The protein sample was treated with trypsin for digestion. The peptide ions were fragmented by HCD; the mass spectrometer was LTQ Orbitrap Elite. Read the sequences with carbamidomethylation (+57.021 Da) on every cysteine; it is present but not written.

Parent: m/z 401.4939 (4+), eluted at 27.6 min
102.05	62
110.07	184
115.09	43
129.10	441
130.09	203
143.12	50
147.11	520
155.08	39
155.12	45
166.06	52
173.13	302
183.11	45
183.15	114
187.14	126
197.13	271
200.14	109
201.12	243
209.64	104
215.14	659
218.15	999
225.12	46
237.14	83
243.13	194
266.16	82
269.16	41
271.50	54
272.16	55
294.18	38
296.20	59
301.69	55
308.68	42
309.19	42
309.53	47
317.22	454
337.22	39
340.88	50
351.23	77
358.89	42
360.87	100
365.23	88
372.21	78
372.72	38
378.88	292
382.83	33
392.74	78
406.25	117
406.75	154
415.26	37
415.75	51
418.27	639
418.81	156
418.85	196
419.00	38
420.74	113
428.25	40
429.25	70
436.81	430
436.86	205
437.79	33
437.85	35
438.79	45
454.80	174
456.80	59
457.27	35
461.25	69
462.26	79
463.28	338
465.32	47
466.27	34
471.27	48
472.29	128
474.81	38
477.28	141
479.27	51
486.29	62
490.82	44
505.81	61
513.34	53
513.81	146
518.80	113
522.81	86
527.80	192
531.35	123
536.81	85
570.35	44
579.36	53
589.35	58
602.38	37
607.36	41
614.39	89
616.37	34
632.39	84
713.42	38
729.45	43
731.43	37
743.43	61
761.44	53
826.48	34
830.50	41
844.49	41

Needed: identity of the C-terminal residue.
Lysine (K)

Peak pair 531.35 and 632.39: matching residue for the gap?
Peak-to-peak difference 101.04; matches threonine (T), residue mass 101.05.

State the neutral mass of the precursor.
That works out to 1601.946 Da: (m/z − 1.00728) × 4.

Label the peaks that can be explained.
- y1 +K, 147.11
- y2 +A, 218.15
- y3 +V, 317.22
- y4 +T, 418.27
- y4²⁺, 209.64
- y5 +L, 531.35
- y6 +T, 632.39
- b2 +EI, 243.13
- b4 +VH, 479.27
- b5 +K, 607.36
- b9²⁺, 486.29
- b10²⁺ +T, 536.81
- y1-H2O, 129.10
- y1-NH3, 130.09
- y2-H2O, 200.14
- y2-NH3, 201.12
- y5-H2O, 513.34
- y6-H2O, 614.39
- b2-H2O, 225.12
- b4-H2O, 461.25
- b8-H2O²⁺, 420.74
- b9-H2O²⁺, 477.28
- b10-H2O²⁺, 527.80
- a1, 102.05
- a2, 215.14
- a5, 579.36
- int. PG, 155.08
- int. VH, 237.14
- int. HK, 266.16
- int. TVA, 272.16
- int. TLTV, 415.26
- int. PGPIT, 466.27
- imm. H, 110.07

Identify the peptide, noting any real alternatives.
EIVHKPGPITLTVAK [0.99]

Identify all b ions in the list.
b2, b4, b5, b9 and b10.